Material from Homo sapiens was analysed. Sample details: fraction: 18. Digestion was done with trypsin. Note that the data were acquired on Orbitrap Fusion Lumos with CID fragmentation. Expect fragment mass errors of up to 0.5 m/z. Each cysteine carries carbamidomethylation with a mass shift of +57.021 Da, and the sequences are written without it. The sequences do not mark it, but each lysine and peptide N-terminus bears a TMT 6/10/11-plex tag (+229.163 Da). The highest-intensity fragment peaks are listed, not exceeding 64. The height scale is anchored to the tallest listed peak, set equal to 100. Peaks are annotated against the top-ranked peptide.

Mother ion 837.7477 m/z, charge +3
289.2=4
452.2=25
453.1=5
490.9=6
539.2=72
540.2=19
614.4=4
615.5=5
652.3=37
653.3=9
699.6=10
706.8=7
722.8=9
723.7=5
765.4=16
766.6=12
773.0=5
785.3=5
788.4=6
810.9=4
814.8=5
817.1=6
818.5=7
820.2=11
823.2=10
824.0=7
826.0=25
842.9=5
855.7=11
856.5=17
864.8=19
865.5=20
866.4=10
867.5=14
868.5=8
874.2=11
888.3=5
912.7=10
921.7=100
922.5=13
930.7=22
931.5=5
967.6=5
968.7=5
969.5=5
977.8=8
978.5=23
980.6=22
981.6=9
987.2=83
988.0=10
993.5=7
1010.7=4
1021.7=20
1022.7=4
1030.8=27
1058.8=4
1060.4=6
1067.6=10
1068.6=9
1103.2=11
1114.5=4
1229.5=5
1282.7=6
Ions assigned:
289.2  y2
452.2  y3
453.1  y3 isotope
539.2  y4
540.2  y4 isotope
615.5  y10++
652.3  y5
653.3  y5 isotope
699.6  b10++
722.8  y12++
765.4  y6
773.0  b11++
823.2  y14++ or b12++
864.8  b13-H2O++
866.4  y7
867.5  b5
868.5  b5 isotope
874.2  b13++
921.7  b14-H2O++
930.7  b14++
967.6  y8
980.6  b6
981.6  b6 isotope
987.2  b15++
1021.7  b16-H2O++
1030.8  b16++
1067.6  b7
1068.6  b7 isotope
1103.2  b17-H2O++
1114.5  y9
1229.5  y10
1282.7  b9
Ranked matches:
1) VFDFELSSQDM[Oxidation]TTLLSYNR (prob. 99%)
Molecular formula: C108[13C]4H172N25[15N]O37S
Precursor error: +0.4 ppm
Organism: Homo sapiens
Residues the ladder does not order: V1-E5, S8-Q9, N18-R19